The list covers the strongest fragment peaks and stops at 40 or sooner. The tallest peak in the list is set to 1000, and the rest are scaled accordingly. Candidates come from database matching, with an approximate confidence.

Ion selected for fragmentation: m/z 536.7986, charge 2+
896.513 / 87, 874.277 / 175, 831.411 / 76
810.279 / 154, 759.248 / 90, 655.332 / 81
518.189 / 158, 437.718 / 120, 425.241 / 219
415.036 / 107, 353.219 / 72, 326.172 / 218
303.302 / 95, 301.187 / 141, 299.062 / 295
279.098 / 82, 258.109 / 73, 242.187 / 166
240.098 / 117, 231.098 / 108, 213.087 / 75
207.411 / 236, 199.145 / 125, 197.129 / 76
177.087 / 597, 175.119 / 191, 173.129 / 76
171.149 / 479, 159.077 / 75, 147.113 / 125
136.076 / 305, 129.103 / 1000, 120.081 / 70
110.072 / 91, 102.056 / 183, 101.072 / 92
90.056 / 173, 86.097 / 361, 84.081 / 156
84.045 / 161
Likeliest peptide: IKPVEVTESA
How sure: uncertain, 50%
Precursor neutral mass: 1071.583 Da
Identified fragments:
84.045 → Imm-E-H2O
84.081 → Imm-K-NH3
86.097 → Imm-L/I
90.056 → y1
102.056 → Imm-E
159.077 → y2-H2O
177.087 → y2
242.187 → b2
326.172 → PVE internal
425.241 → PVEV internal
655.332 → PVEVTE internal
831.411 → y8
896.513 → b8

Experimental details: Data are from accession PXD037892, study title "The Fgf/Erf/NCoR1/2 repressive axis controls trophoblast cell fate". The sample was sourced from Mus musculus. Anti-FLAG M2 co-immunoprecipitation from nuclear extracts of Tbl1x-3xFlag trophoblast stem cells; on-bead trypsin/LysC digestion; nano RSLC coupled to Orbitrap Fusion Lumos or Q Exactive HF. enzyme=trypsin. Which fragmentation method? HCD.